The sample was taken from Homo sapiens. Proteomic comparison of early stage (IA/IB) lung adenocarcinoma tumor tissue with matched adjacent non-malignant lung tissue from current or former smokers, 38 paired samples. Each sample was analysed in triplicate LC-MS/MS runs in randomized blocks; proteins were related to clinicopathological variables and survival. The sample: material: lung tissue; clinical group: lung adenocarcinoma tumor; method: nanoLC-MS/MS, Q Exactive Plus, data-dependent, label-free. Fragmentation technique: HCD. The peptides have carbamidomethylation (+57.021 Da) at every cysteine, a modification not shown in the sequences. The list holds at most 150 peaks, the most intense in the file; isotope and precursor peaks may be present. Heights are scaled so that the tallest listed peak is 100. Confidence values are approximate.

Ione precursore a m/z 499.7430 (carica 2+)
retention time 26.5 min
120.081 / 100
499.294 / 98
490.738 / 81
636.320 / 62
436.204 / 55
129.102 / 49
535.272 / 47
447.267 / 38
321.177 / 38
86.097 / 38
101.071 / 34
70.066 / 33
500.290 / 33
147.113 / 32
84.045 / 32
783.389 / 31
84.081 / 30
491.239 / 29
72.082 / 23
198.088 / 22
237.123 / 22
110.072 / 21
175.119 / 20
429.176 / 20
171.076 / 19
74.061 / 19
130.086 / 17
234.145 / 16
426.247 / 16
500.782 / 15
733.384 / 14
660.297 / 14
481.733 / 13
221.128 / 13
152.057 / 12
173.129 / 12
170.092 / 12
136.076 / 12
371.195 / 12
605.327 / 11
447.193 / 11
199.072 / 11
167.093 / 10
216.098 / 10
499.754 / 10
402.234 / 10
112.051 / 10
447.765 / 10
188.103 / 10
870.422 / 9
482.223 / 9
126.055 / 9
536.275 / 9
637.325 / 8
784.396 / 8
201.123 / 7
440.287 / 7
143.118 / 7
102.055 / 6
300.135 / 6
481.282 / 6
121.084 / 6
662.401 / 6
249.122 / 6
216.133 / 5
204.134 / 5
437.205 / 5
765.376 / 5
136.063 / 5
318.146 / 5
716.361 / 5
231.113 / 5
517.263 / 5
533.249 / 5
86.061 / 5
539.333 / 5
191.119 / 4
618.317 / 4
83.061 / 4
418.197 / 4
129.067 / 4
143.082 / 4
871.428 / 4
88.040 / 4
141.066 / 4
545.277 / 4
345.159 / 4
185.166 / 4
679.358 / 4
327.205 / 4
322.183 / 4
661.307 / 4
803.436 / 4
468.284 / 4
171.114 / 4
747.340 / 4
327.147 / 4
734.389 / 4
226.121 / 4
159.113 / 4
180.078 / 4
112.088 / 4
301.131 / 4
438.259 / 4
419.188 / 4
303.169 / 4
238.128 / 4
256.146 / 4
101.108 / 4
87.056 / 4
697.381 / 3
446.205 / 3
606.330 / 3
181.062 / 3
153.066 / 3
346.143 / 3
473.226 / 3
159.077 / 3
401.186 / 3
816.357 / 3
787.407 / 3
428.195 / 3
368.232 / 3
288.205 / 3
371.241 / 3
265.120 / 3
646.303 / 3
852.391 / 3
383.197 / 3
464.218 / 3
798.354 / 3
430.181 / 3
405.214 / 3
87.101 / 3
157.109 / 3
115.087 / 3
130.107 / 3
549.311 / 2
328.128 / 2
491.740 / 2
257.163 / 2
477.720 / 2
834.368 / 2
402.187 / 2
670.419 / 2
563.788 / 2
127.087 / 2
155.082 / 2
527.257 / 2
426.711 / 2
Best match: QSFTVDSSK
Conf.: high
Lower-ranked matches: n/a
Mods: none | Elemental formula: C42H67N11O17 | Calculated monoisotopic mass: 997.4716 Da | Precursor error: -0.2 ppm | From protein: Filamin-B (FLNB, O75369) | Location: 1441-1449 | Taxon: Homo sapiens | Neutral mass: 997.471 Da | Residues whose order the peaks leave open: none
Peaks accounted for: imm. V (72.082), imm. T (74.061), imm. Q-NH3 (84.045), imm. K-NH3 (84.081), imm. D (88.040), a1 (101.071), imm. K (101.108), imm. F (120.081), imm. F isotope (121.084), y1-H2O (129.102), y1-NH3 (130.086), y1-H2O isotope (130.107), y1 (147.113), internal-TV-CO (173.129), a2 (188.103), b2-H2O (198.088), b2-NH3 (199.072), internal-TV (201.123), b2 (216.098), y2-H2O (216.133), internal-FT-CO (221.128), internal-FT-H2O (231.113), y2 (234.145), internal-FT (249.122), y3-H2O (303.169), y3 (321.177), y3 isotope (322.183), b3-H2O (345.159), b3-NH3 (346.143), y7-H2O++ (383.197), y4-H2O (418.197), y8-H2O++ (426.711), y4 (436.204), y4 isotope (437.205), b4-H2O (446.205), b4 (464.218), precursor-H2O++ (490.738), precursor-H2O++ isotope (491.239), precursor-H2O++ 2nd isotope (491.740), y5-H2O (517.263), y5 (535.272), y5 isotope (536.275), b5-H2O (545.277), y6 (636.320), y6 isotope (637.325), b6-H2O (660.297), y7-H2O (765.376), y7 (783.389), y7 isotope (784.396), b8-H2O (834.368), y8 (870.422), y8 isotope (871.428)